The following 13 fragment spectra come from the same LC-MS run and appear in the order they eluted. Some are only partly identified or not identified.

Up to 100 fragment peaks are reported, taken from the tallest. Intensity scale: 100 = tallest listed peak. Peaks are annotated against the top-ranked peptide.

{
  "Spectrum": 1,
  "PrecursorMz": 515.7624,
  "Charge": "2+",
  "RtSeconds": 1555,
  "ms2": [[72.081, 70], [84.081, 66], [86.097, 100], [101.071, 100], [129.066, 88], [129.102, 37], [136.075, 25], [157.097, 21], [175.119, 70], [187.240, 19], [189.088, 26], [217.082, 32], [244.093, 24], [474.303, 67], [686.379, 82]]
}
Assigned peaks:
mz,ion
101.071,a2
129.066,b2
686.379,y6
72.081,imm V
175.119,y1
474.303,y4
217.082,DT internal
189.088,DT-28 internal
244.093,b3
ID: GADTPDTVVR (confidence 99%)
Cleavages seen: 5 of 9

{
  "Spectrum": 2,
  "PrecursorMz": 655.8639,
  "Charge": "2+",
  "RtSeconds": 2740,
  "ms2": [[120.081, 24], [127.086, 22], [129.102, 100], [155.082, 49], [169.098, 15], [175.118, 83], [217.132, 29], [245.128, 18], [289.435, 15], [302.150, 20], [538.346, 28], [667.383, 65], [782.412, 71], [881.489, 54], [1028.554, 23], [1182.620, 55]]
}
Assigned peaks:
mz,ion
175.118,y1
782.412,y6
667.383,y5
1182.620,y10
881.489,y7
155.082,GP internal
217.132,PF-28 internal
538.346,y4
120.081,imm F
1028.554,y8
127.086,GP-28 internal
302.150,GPF internal
245.128,PF internal
169.098,b2-17
ID: KGPFVDEHLLR (confidence 99%)
Cleavages seen: 7 of 10

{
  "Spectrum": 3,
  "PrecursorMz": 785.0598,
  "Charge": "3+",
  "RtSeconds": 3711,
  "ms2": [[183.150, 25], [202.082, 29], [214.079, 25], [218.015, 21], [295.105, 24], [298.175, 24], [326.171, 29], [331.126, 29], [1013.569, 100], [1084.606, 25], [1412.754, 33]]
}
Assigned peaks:
mz,ion
1013.569,y10
1412.754,y15
326.171,PID internal
331.126,b3
202.082,SN internal
1084.606,y11
ID: (ac)-SSNEPIDGVAADAAPTTGSVARPK (confidence 60%)

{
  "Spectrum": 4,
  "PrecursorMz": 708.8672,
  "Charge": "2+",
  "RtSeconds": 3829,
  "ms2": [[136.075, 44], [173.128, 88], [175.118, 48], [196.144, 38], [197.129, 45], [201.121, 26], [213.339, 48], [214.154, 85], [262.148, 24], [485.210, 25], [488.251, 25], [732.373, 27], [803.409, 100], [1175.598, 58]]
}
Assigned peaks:
mz,ion
803.409,y7
214.154,a2
175.118,y1
732.373,y6
488.251,y4
ID: QIGSDIALMGQQR (confidence 90%)
Cleavages seen: 4 of 12

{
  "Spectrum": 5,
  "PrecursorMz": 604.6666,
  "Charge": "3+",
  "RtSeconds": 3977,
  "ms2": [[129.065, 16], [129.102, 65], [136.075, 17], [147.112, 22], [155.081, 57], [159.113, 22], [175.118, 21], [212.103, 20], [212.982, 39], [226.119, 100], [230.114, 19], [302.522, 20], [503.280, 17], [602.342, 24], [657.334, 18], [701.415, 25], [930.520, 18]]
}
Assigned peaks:
mz,ion
226.119,b3-18
129.102,y1-18
155.081,b2-18
701.415,y6
602.342,y5
147.112,y1
212.103,TQ-18 internal
230.114,TQ internal
930.520,y8
503.280,y4
ID: ATAPQIATQTQVVDQLK (confidence 90%)
Cleavages seen: 5 of 16

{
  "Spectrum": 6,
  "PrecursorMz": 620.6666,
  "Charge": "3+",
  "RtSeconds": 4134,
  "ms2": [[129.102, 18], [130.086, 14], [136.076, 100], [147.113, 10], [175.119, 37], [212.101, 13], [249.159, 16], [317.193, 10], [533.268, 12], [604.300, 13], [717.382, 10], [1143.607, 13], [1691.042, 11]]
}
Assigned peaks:
mz,ion
175.119,y1
1143.607,b11
604.300,y6
533.268,y5
717.382,y7
317.193,y3
ID: TRALEGTTAIELATDAAR (confidence 90%)
Cleavages seen: 5 of 17

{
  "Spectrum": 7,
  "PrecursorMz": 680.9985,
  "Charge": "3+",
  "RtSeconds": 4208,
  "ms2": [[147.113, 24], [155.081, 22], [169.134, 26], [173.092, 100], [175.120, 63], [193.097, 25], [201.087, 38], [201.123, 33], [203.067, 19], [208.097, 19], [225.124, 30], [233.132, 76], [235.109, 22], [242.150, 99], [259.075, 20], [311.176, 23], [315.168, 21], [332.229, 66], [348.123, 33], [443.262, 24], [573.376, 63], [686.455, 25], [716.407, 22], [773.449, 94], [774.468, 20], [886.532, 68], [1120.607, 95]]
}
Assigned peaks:
mz,ion
173.092,a2
332.229,y3
573.376,y5
201.087,b2
348.123,b3
686.455,y6
443.262,y4-17
147.113,y1
ID: AEM(ox)LYDDDADLSIIQGKK (confidence 90%)
Cleavages seen: 6 of 17

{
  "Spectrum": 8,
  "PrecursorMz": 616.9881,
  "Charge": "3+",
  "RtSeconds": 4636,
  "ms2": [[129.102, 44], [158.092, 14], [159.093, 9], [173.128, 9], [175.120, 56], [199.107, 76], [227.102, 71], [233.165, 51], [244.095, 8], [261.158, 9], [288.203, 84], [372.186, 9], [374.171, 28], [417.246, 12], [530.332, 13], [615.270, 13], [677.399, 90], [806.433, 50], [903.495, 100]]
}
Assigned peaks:
mz,ion
903.495,y7
677.399,y5
288.203,y2
199.107,PE-28 internal
227.102,PE internal
175.120,y1
233.165,a2
806.433,y6
374.171,PEF internal
158.092,y1-17
530.332,y4
417.246,y3
261.158,b2
372.186,KDQ internal
244.095,DQ internal
ID: FIKDQDAGAPEFLELR (confidence 75%); or FIADQDKGAPEFLELR (confidence 15%)
The fragments do not clearly separate these candidates.

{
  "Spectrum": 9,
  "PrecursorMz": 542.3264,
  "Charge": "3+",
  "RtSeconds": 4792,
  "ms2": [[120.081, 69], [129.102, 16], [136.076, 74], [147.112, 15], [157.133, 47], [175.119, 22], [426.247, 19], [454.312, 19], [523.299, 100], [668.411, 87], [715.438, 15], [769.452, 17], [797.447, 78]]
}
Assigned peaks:
mz,ion
668.411,b6
797.447,b7
120.081,b2-17(2+)
454.312,b4
769.452,a7
129.102,y1-18
715.438,y7
147.112,y1
ID: RVVVVDELPTSLIGK (confidence 90%)
Cleavages seen: 5 of 14

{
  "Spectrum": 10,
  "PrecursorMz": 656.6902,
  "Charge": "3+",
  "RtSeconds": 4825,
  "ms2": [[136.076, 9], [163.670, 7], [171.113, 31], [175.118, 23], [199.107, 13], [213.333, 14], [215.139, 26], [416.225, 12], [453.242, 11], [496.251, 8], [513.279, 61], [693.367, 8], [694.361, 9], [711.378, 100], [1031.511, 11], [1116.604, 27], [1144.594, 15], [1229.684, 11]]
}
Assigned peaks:
mz,ion
711.378,y7
513.279,y5
171.113,PT-28 internal
1116.604,a10
215.139,a2
175.118,y1
1144.594,b10
199.107,PT internal
416.225,y4
1031.511,b9
136.076,imm Y
693.367,y7-18
496.251,y5-17
ID: IEGYDRIPSILPTPPSGR (confidence 90%)
Cleavages seen: 6 of 17

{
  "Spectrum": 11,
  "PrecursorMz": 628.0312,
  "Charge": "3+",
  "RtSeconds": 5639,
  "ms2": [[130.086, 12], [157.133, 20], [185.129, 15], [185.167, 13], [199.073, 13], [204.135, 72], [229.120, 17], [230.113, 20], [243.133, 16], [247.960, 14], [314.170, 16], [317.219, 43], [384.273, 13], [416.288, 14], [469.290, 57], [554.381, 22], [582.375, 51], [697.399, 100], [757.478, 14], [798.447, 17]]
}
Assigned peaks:
mz,ion
697.399,b7
204.135,y2
469.290,b5
582.375,b6
317.219,y3
554.381,a6
230.113,TQ internal
157.133,AL-28 internal
798.447,b8
229.120,LD internal
314.170,ALE internal
243.133,LE internal
185.129,AL internal
757.478,y7
416.288,y4
130.086,y1-17
ID: RALAGLDTQQALEVVLGK (confidence 90%)
Cleavages seen: 8 of 17

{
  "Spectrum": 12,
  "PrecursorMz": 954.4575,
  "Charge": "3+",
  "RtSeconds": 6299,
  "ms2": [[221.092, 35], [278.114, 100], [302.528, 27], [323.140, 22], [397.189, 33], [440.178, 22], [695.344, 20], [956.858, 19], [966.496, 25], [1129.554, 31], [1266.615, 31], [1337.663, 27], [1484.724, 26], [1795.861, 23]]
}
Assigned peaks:
mz,ion
278.114,b3
221.092,b2
1129.554,y11
1266.615,y12
1337.663,y13
1484.724,y14
966.496,y10
1795.861,y17
695.344,y7
ID: GYGFIAPSDGTPDVFAHYSAIASTGGFR (confidence 90%)
Cleavages seen: 9 of 27

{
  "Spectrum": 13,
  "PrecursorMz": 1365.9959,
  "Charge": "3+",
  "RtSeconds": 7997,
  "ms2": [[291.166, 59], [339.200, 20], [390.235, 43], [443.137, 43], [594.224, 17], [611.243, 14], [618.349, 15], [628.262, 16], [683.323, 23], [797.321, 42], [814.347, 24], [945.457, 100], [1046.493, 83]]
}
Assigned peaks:
mz,ion
945.457,y9
1046.493,y10
291.166,y3
390.235,y4
797.321,b7-17
814.347,b7
683.323,PIVDEE internal
339.200,PQI internal
628.262,b6
618.349,y6
611.243,b6-17
ID: NGNDQVWPQILSSPAAPIVDEEVFSADAVTPDDDIVSGK (confidence 60%)

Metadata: The sample was prepared from Microbacterium sp. LEw-1055. enzyme=trypsin. Instrument | Q Exactive HF.